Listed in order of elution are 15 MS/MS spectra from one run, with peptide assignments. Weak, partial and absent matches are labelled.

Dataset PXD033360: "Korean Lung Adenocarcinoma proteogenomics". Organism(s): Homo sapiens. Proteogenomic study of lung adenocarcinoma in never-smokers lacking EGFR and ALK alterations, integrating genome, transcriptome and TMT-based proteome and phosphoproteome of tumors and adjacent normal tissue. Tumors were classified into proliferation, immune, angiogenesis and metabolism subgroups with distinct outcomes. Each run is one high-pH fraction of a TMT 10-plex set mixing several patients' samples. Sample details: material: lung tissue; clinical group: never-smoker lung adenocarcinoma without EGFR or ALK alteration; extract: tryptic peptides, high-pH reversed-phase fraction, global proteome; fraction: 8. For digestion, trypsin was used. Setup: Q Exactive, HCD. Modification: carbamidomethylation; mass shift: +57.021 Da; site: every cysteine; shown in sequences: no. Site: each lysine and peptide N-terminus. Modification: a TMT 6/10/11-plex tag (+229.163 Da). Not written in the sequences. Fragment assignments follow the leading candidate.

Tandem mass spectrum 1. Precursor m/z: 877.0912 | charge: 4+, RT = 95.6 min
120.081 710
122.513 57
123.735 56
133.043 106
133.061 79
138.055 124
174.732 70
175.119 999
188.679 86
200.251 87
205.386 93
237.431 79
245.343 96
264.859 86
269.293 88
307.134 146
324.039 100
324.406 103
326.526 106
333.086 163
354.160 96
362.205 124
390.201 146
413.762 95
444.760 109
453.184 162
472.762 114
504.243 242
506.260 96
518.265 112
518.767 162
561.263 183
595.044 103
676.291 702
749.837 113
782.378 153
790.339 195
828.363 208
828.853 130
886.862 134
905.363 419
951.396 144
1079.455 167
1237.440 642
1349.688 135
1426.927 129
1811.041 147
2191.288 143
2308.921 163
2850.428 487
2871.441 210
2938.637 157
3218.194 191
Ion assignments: 175.119 y1 +R; 390.201 b1 +C; 504.243 b2 +N; 561.263 b3 +G; 676.291 b4 +D; 790.339 b5 +N; 905.363 b6 +D; 1237.440 b9 +CGD; 782.378 y6-H2O; 518.265 y8-H2O++; 828.853 y13-NH3++; 362.205 a1; 333.086 DCG internal; 120.081 immonium F; 133.043 immonium C(cam); 518.767 y8-H2O++ M+1
Hits:
1. CNGDNDCGDFSDEDDCESEPRPPCRDR picked at isotope +2 [90%]

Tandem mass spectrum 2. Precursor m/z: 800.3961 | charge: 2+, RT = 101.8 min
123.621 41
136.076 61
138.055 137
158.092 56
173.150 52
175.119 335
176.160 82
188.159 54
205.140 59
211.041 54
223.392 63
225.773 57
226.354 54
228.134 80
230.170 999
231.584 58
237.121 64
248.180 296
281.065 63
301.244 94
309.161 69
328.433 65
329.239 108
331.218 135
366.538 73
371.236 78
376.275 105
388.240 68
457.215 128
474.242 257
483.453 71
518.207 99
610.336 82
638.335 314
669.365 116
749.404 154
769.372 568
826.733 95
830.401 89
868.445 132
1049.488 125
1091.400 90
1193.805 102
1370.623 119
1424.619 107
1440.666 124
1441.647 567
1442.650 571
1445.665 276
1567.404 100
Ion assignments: 175.119 y1 +R; 474.242 y4 +NGQ; 331.218 b1 +T; 388.240 b2 +G; 638.335 b4 +YS; 769.372 b5 +M; 868.445 b6 +V; 158.092 y1-NH3; 457.215 y4-NH3; 610.336 a4; 136.076 immonium Y; 230.170 tag ion
Hits:
1. TGYSMVQENGQR picked at isotope +1 [99%]

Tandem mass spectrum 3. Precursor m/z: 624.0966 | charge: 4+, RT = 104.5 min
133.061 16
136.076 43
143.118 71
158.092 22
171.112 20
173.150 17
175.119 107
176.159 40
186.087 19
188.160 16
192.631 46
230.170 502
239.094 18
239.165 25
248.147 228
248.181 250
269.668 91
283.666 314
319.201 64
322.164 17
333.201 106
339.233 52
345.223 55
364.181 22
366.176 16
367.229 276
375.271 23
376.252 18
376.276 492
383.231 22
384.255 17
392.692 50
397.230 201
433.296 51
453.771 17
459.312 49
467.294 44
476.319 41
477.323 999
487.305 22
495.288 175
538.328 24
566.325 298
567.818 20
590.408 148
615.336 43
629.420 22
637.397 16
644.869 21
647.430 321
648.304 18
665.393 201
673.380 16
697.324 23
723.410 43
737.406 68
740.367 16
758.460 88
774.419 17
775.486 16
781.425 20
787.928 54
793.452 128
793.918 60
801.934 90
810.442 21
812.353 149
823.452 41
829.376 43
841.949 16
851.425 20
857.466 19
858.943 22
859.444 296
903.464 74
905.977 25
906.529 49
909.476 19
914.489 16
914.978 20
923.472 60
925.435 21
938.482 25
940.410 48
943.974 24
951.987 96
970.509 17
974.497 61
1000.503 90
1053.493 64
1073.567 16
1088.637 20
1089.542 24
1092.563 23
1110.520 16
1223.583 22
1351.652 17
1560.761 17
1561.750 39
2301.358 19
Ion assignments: 376.276 y1 +K; 477.323 y2 +T; 239.165 y2++; 590.408 y3 +L; 647.430 y4 +G; 775.486 y5 +Q; 793.918 y12++; 914.489 y14++ +QL; 367.229 b1 +H; 495.288 b2 +Q; 248.147 b2++; 566.325 b3 +A; 283.666 b3++; 665.393 b4 +V; 333.201 b4++; 793.452 b5 +Q; 397.230 b5++; 906.529 b6 +L; 453.771 b6++; 644.869 b9++ +PRE; 673.380 b10++ +G; 737.406 b11++ +Q; 801.934 b12++ +E; 859.444 b13++ +D; 923.472 b14++ +Q; 951.987 b15++ +G; 459.312 y2-H2O; 629.420 y4-H2O; 758.460 y5-NH3; 841.949 y13-NH3++; 905.977 y14-NH3++; 339.233 a1; 467.294 a2; 538.328 a3; 637.397 a4; 143.118 AV-CO internal; 158.092 GQ-CO internal; 171.112 AV internal; 186.087 GQ internal; 697.324 PREGQE internal; 230.170 tag ion
Hits:
1. HQAVQLPREGQEDQGLTK picked at isotope +1 [99%]

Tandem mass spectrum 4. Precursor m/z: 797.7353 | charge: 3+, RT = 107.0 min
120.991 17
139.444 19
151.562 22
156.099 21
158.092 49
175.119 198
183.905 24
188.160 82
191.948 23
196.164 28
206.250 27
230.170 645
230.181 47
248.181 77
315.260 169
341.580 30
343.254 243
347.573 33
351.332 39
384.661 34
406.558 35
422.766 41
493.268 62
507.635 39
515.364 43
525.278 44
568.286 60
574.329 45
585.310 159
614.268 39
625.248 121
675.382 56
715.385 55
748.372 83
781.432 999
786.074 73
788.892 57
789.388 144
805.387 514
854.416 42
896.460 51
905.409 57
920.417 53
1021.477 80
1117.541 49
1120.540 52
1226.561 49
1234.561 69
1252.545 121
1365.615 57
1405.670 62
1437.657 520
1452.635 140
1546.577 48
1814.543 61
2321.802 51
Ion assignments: 175.119 y1 +R; 585.310 y6; 781.432 y8 +PV; 896.460 y9 +D; 1405.670 y14; 343.254 b1 +I; 715.385 b5; 493.268 b8++ +GGR; 805.387 b14++; 158.092 y1-NH3; 568.286 y6-NH3; 315.260 a1; 625.248 PPEADD internal; 230.170 tag ion
Hits:
1. IGGEEGGRPPEADDPVPGGQAR picked at isotope +1 [90%]

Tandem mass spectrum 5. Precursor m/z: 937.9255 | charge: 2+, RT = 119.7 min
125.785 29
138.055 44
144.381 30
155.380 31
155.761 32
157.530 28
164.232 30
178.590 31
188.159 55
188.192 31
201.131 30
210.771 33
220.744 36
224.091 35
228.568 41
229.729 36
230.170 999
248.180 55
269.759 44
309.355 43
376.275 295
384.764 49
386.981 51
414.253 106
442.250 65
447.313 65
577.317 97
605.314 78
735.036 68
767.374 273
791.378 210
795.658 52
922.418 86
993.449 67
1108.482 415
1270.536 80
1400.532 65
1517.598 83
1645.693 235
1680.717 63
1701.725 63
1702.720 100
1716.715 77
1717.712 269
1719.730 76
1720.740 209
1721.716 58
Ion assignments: 376.275 y1 +K; 447.313 y2 +A; 767.374 y4 +CC; 1270.536 y9; 442.250 b2 +E(-h2o)T; 605.314 b3 +Y; 791.378 b5 +GE; 922.418 b6 +M; 993.449 b7 +A; 1108.482 b8 +D; 414.253 a2; 577.317 a3; 230.170 tag ion
Hits:
1. E(-h2o)TYGEMADCCAK [65%]
2. ET(-h2o)YGEMADCCAK [20%]

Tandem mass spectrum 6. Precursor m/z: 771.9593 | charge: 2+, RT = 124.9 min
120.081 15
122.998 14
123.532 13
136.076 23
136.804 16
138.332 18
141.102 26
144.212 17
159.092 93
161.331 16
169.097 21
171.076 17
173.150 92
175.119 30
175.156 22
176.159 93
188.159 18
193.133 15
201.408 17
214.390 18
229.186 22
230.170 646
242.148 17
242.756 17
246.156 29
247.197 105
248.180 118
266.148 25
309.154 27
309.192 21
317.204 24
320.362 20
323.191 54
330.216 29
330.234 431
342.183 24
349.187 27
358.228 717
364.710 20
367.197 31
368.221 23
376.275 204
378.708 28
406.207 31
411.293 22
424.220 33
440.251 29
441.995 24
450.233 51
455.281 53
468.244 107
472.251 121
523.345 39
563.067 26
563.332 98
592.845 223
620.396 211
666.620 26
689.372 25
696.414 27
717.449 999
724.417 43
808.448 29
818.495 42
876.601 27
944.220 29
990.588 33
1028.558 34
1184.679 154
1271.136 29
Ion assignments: 376.275 y1 +K; 523.345 y2 +F; 620.396 y3 +P; 717.449 y4 +P; 818.495 y5 +T; 990.588 y7 +AT; 1184.679 y9 +PP; 592.845 y9++; 358.228 b1 +Q; 455.281 b2 +P; 724.417 b5 +PAT; 330.234 a1; 141.102 PA-CO internal; 169.097 PA internal; 266.148 PPA internal; 342.183 PPF internal; 367.197 PPAT internal; 468.244 PPATT internal; 120.081 immonium F; 230.170 tag ion
Hits:
1. QPPATTPPFK picked at isotope +1 [99%]

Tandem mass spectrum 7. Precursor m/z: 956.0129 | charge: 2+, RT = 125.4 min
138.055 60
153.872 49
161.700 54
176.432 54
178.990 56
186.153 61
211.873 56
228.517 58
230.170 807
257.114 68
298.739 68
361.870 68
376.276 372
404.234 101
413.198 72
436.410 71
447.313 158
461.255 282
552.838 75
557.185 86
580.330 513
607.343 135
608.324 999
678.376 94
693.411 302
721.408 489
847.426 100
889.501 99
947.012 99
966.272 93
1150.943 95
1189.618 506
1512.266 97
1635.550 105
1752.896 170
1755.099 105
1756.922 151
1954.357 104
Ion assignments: 376.276 y1 +K; 447.313 y2 +A; 607.343 y3 +C; 678.376 y4 +A; 1189.618 y9; 404.234 b2 +SS; 461.255 b3 +G; 608.324 b4 +F; 721.408 b5 +L; 889.501 b7 +PA; 580.330 a4; 693.411 a5; 230.170 tag ion
Hits:
1. SSGFLPASQQACAK picked at isotope +1 [99%]

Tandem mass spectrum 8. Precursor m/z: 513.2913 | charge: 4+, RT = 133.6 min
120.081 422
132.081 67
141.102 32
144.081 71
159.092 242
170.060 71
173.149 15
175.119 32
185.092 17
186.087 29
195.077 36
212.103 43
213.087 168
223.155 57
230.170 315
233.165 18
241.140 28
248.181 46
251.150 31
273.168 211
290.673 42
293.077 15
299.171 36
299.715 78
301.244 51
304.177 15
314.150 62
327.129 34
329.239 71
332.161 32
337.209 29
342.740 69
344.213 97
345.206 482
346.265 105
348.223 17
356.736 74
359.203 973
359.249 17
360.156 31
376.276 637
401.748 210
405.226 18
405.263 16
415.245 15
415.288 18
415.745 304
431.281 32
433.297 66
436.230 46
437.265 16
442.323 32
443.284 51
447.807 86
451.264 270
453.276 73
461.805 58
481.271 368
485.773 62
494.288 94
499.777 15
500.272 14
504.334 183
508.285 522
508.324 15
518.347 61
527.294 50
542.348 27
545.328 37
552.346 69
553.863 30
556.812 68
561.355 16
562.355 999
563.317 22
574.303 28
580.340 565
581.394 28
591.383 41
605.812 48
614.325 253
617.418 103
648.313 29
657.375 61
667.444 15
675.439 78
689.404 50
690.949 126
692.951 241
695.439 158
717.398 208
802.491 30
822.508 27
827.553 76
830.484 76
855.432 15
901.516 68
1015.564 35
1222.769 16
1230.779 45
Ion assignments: 376.276 y1 +K; 562.355 y2 +W; 675.439 y3 +I; 822.508 y4 +F; 344.213 b1 +N; 481.271 b2 +H; 241.140 b2++; 580.340 b3 +V; 290.673 b3++; 717.398 b4 +H; 359.203 b4++; 830.484 b5 +I; 415.745 b5++; 901.516 b6 +A; 451.264 b6++; 1015.564 b7 +N; 508.285 b7++; 556.812 b8++ +P; 614.325 b9++ +D; 359.249 y1-NH3; 545.328 y2-NH3; 273.168 y2-NH3++; 563.317 b3-NH3; 499.777 b7-NH3++; 605.812 b9-NH3++; 453.276 a2; 552.346 a3; 689.404 a4; 802.491 a5; 185.092 PD-CO internal; 186.087 AN internal; 212.103 NP internal; 213.087 PD internal; 223.155 HI-CO internal; 251.150 HI internal; 299.171 IAN internal; 327.129 NPD internal; 360.156 PDF internal; 436.230 HIAN internal; 120.081 immonium F; 159.092 immonium W; 230.170 tag ion
Hits:
1. NHVHIANPDFIWK picked at isotope +1 [99%]

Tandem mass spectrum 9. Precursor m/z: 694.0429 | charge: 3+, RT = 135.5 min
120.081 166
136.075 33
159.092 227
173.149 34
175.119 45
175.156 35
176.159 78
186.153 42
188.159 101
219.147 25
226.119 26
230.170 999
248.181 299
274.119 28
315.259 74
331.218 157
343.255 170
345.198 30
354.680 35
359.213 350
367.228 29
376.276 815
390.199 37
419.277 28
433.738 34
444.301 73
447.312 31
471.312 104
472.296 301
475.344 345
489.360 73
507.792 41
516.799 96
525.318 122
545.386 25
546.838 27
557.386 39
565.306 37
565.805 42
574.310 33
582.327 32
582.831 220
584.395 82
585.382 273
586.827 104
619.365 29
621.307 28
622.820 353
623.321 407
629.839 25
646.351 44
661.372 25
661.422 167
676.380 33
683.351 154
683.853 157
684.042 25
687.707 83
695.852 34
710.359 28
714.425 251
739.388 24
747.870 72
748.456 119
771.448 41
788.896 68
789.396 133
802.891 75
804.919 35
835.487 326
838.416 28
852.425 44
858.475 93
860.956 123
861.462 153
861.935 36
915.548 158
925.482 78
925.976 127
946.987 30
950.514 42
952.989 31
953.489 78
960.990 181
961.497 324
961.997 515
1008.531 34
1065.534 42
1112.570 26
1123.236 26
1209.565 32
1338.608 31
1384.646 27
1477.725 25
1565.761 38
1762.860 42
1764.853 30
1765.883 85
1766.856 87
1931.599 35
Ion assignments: 376.276 y1 +K; 475.344 y2 +V; 661.422 y3 +W; 331.218 y3++; 748.456 y4 +S; 835.487 y5 +S; 950.514 y6 +D; 1065.534 y7 +D; 683.351 y10++ +GSR; 747.870 y11++ +E; 860.956 y13++ +LI; 574.310 y13+++; 359.213 b1 +E; 472.296 b2 +L; 585.382 b3 +I; 714.425 b4 +E; 771.448 b5 +G; 858.475 b6 +S; 507.792 b7++ +R; 565.306 b8++ +D; 622.820 b9++ +D; 802.891 b12++ +SSW; 852.425 b13++ +V; 1112.570 b8-NH3; 444.301 a2; 557.386 a3; 687.707 prec-H2O+++; 274.119 SW internal; 159.092 immonium W; 230.170 tag ion; 565.805 b8++ M+1; 623.321 b9++ M+1; 683.853 y10++ M+1; 861.462 y13++ M+1
Hits:
1. ELIEGSRDDSSWVK picked at isotope +1 [99%]

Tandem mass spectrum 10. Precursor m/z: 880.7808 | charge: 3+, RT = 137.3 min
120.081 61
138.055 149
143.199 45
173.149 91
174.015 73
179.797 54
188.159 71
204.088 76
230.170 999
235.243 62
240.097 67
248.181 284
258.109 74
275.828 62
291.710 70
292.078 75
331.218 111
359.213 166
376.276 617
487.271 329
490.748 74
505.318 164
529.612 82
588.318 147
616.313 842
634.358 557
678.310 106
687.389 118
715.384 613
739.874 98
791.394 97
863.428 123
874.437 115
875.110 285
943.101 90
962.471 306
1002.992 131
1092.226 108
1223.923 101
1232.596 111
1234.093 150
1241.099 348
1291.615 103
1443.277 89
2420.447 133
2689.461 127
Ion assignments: 376.276 y1 +K; 505.318 y2 +E; 634.358 y3 +E; 863.428 y5 +ND; 962.471 y14++; 359.213 b1 +E; 487.271 b2 +Q; 616.313 b3 +E; 715.384 b4 +V; 1002.992 b15++; 331.218 a1; 588.318 a3; 687.389 a4; 874.437 prec-NH3+++; 240.097 QE-H2O internal; 258.109 QE internal; 120.081 immonium F; 230.170 tag ion
Hits:
1. EQEVPTFTELSRENDEEK picked at isotope +2 [90%]

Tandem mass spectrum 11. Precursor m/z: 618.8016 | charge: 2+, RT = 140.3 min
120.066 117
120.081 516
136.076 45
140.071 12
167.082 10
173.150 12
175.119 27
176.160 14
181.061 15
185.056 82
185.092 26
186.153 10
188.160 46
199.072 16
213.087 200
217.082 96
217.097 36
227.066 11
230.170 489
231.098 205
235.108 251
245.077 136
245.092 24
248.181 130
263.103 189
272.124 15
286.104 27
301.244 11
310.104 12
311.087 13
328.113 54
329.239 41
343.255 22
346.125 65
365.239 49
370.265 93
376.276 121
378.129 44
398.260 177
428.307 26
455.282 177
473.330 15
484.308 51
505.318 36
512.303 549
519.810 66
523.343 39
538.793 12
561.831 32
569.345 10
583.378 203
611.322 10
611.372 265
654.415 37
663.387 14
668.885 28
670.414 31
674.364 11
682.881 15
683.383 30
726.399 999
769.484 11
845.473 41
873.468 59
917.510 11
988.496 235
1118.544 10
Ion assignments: 120.066 y1 +T; 398.260 b2 +PA; 455.282 b3 +G; 512.303 b4 +G; 611.372 b5 +V; 726.399 b6 +D; 873.468 b7 +F; 988.496 b8 +D; 231.098 y2-H2O; 346.125 y3-H2O; 370.265 a2; 484.308 a4; 583.378 a5; 845.473 a7; 217.082 DE-CO internal; 227.066 DE-H2O internal; 235.108 DF-CO internal; 245.077 DE internal; 263.103 DF internal; 272.124 GVD internal; 378.129 DFD internal; 120.081 immonium F; 230.170 tag ion
Hits:
1. PAGGVDFDET [99%]

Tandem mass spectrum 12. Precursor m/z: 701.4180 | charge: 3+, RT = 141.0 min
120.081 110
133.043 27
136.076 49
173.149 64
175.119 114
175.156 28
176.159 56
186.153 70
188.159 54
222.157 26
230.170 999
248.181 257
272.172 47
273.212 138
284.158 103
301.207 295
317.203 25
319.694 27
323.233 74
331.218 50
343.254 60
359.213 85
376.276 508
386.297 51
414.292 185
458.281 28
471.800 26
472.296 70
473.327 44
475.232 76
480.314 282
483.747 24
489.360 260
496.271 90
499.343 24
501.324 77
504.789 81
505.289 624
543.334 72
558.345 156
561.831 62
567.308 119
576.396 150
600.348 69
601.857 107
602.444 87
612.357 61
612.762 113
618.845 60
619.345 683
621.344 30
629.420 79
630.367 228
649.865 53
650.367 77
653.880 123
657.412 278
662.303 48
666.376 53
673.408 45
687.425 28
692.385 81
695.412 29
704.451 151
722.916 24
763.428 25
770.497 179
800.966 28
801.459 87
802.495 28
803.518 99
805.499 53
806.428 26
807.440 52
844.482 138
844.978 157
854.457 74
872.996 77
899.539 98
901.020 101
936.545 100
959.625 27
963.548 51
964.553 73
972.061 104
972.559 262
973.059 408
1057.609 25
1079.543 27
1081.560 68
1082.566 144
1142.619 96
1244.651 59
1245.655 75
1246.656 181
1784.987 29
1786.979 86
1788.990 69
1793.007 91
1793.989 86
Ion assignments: 376.276 y1 +K; 489.360 y2 +L; 576.396 y3 +S; 704.451 y4 +Q; 803.518 y5 +V; 959.625 y6 +R; 480.314 y6++; 601.857 y8++ +QD; 666.376 y9++ +E; 722.916 y10++ +L; 800.966 y12++ +GV; 844.482 y13++ +S; 901.020 y14++ +L; 301.207 b1 +A; 414.292 b2 +L; 501.324 b3 +S; 558.345 b4 +G; 657.412 b5 +V; 770.497 b6 +L; 899.539 b7 +E; 1142.619 b9 +QD; 649.865 b10++ +R; 763.428 b12++ +VQ; 687.425 y4-NH3; 471.800 y6-NH3++; 273.212 a1; 386.297 a2; 473.327 a3; 629.420 a5; 695.412 prec-NH3+++; 230.170 tag ion; 650.367 b10++ M+1; 844.978 y13++ M+1
Hits:
1. ALSGVLEQDRVQSLK picked at isotope +1 [99%]

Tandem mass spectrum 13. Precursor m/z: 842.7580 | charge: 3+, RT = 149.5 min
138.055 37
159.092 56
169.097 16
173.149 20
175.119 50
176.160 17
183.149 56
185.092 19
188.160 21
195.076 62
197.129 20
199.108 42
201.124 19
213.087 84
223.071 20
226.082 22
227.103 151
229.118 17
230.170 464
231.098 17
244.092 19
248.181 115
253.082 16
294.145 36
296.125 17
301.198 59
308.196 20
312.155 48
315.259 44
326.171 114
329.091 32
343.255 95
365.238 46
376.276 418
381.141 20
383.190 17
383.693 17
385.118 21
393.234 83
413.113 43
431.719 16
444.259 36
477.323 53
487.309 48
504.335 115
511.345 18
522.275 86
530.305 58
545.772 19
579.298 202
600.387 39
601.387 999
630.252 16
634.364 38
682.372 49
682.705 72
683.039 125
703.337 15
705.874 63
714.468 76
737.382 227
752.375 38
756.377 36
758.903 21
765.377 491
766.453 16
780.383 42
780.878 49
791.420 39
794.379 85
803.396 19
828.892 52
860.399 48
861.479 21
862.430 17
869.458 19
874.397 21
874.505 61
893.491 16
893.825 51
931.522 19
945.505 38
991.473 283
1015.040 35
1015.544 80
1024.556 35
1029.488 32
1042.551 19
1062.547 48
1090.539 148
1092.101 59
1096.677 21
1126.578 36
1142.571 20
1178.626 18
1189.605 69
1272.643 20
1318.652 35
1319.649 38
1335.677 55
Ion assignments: 376.276 y1 +K; 504.335 y2 +Q; 601.387 y3 +P; 301.198 y3++; 714.468 y4 +I; 874.505 y5 +C; 931.522 y6 +G; 393.234 b1 +Y; 522.275 b2 +E; 579.298 b3 +G; 765.377 b4 +W; 862.430 b5 +P; 991.473 b6 +E; 1090.539 b7 +V; 1189.605 b8 +V; 1318.652 b9 +E; 487.309 y2-NH3; 1042.551 y7-H2O; 1272.643 y9-CH4SO; 365.238 a1; 737.382 a4; 1062.547 a7; 199.108 PE-CO internal; 201.124 EV-CO internal; 227.103 PE internal; 229.118 EV internal; 326.171 PEV internal; 159.092 immonium W; 230.170 tag ion; 1319.649 b9 M+1
Hits:
1. YEGWPEVVEM(ox)EGCIPQK picked at isotope +1 [99%]

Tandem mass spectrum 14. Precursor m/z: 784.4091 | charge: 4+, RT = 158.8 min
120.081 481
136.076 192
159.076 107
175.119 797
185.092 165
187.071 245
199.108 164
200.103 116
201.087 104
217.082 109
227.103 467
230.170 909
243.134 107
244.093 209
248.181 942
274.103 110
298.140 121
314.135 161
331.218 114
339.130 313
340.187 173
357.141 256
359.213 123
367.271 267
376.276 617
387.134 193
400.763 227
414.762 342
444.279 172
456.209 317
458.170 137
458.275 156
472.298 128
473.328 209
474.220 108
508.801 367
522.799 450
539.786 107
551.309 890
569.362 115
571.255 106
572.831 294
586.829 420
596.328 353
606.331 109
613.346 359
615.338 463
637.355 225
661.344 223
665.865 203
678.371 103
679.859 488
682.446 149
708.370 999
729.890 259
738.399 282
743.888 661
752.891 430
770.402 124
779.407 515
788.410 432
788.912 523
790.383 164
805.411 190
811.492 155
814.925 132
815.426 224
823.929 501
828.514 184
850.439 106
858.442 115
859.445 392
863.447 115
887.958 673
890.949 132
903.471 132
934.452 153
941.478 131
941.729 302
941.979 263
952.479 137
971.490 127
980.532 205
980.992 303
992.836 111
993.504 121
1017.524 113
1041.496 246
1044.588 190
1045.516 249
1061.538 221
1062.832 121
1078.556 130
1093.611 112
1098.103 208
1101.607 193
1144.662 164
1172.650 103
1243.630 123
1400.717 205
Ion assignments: 175.119 y1 +R; 331.218 y2 +R; 678.371 y5 +EAF; 1078.556 y9; 539.786 y9++; 596.328 y10++ +L; 752.891 y13++ +SPE; 788.410 y14++ +A; 823.929 y15++ +A; 859.445 y16++ +A; 887.958 y17++ +G; 952.479 y18++ +E; 980.992 y19++ +G; 828.514 b5; 414.762 b5++; 458.275 b6++ +S; 1044.588 b7 +E; 522.799 b7++; 1101.607 b8 +G; 551.309 b8++; 1172.650 b9 +A; 586.829 b9++; 615.338 b10++ +G; 679.859 b11++ +E; 708.370 b12++ +G; 743.888 b13++ +A; 779.407 b14++ +A; 814.925 b15++ +A; 858.442 b16++ +S; 971.490 b18++ +PE; 661.344 y5-NH3; 790.383 y6-NH3; 903.471 y7-NH3; 1061.538 y9-NH3; 1400.717 y12-NH3; 850.439 y16-H2O++; 569.362 b3-NH3; 682.446 b4-NH3; 811.492 b5-NH3; 606.331 b10-H2O++; 770.402 b14-H2O++; 159.076 AS internal; 185.092 SP internal; 187.071 EG internal; 199.108 PE-CO internal; 200.103 GAA internal; 201.087 EA internal; 217.082 ES internal; 227.103 PE internal; 243.134 LE internal; 244.093 GEG internal; 274.103 SEG internal; 314.135 SPE internal; 340.187 PEL internal; 120.081 immonium F; 230.170 tag ion; 788.912 y14++ M+1; 815.426 b15++ M+1
Hits:
1. RLSLESEGAGEGAAASPELSALEEAFRR picked at isotope +2 [99%]

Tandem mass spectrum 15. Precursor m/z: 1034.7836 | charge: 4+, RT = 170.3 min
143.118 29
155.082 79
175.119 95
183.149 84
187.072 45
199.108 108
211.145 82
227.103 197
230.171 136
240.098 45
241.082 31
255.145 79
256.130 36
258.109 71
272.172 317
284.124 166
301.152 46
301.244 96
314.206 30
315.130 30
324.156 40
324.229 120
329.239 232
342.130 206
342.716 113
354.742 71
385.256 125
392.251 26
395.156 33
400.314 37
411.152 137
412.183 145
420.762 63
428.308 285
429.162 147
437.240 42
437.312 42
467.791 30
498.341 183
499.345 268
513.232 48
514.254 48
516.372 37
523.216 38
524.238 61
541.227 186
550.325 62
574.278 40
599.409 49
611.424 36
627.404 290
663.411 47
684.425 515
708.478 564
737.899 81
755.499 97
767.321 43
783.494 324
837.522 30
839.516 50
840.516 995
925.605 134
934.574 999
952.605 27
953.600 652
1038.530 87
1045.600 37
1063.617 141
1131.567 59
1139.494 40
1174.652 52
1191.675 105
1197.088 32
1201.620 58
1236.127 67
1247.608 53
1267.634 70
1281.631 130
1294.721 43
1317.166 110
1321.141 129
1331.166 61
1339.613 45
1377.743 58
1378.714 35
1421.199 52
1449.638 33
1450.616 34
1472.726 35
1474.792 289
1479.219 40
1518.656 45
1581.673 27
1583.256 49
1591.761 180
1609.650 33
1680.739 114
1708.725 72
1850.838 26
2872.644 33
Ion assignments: 175.119 y1 +R; 272.172 y2 +P; 385.256 y3 +I; 498.341 y4 +L; 611.424 y5 +I; 708.478 y6 +P; 354.742 y6++; 837.522 y7 +E; 934.574 y8 +P; 467.791 y8++; 1063.617 y9 +E; 1191.675 y10 +Q; 1377.743 y12 +GE; 1474.792 y13 +P; 737.899 y13++; 1038.530 y18++; 1131.567 y20++ +AD; 1197.088 y21++ +M; 1247.608 y22++ +T; 1321.141 y23++ +F; 1421.199 y25++ +SI; 1591.761 y28++ +PED; 329.239 b1 +V; 428.308 b2 +V; 499.345 b3 +A; 627.404 b4 +Q; 684.425 b5 +G; 783.494 b6 +V; 840.516 b7 +G; 953.600 b8 +I; 1294.721 b11 +PED; 1201.620 b21++; 1281.631 b22++ +C; 1331.166 b23++ +V; 1472.726 b26++ +PGE; 255.145 y2-NH3; 1045.600 y9-H2O; 1174.652 y10-NH3; 1583.256 y28-NH3++; 301.244 a1; 400.314 a2; 599.409 a4; 755.499 a6; 925.605 a8; 155.082 PG internal; 183.149 IP-CO internal; 187.072 AD internal; 199.108 PE-CO internal; 211.145 IP internal; 227.103 PE internal; 240.098 EQ-H2O internal; 258.109 EQ internal; 284.124 PGE internal; 315.130 GEQ internal; 324.156 PEP internal; 324.229 PIL internal; 342.130 PED internal; 412.183 PGEQ internal; 429.162 PEDS internal; 437.240 PEPI internal; 437.312 PILI internal; 541.227 PGEQE internal; 550.325 PEPIL internal; 663.411 PEPILI internal; 230.171 tag ion
Hits:
1. VVAQGVGIPEDSIFTMADRGECVPGEQEPEPILIPR picked at isotope +1 [99%]